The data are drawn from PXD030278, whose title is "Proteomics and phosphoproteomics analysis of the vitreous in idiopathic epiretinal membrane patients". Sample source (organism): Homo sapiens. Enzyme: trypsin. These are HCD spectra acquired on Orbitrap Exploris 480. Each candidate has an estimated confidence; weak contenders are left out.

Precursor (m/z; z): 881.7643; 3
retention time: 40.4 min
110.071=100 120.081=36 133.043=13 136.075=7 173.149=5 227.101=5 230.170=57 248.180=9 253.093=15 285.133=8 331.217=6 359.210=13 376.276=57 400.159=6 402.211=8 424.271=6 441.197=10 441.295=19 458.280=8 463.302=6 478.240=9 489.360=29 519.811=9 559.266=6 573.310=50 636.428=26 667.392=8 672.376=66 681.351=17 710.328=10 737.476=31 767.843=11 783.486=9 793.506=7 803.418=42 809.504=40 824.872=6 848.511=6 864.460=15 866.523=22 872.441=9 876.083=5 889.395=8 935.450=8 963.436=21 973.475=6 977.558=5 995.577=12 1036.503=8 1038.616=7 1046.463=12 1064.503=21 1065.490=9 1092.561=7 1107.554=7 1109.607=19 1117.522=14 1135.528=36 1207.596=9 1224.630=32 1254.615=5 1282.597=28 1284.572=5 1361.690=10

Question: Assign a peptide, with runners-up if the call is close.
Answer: (tmt)-EVDVMC(cam)TAFHDNEETFLK(tmt), probability 0.99

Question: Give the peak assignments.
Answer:
ion	m/z
immonium H	110.07
immonium F	120.08
immonium C(cam)	133.04
intact tag	230.17
int HD	253.09
int FH	285.13
a1	331.22
b1	359.21
y1	376.28
int FHD	400.16
b2	458.28
y2	489.36
b3	573.31
y3	636.43
b4	672.38
y9++	681.35
b10++	710.33
y4	737.48
b11++	767.84
b5	803.42
b12++	824.87
y5-H2O	848.51
y5	866.52
parent-NH3+++	876.08
b13++	889.40
a6	935.45
b6	963.44
y6-H2O	977.56
y6	995.58
a7	1036.50
b7	1064.50
y7-NH3	1092.56
y7	1109.61
b8-H2O	1117.52
b8	1135.53
y8-NH3	1207.60
y8	1224.63
b9	1282.60
y9	1361.69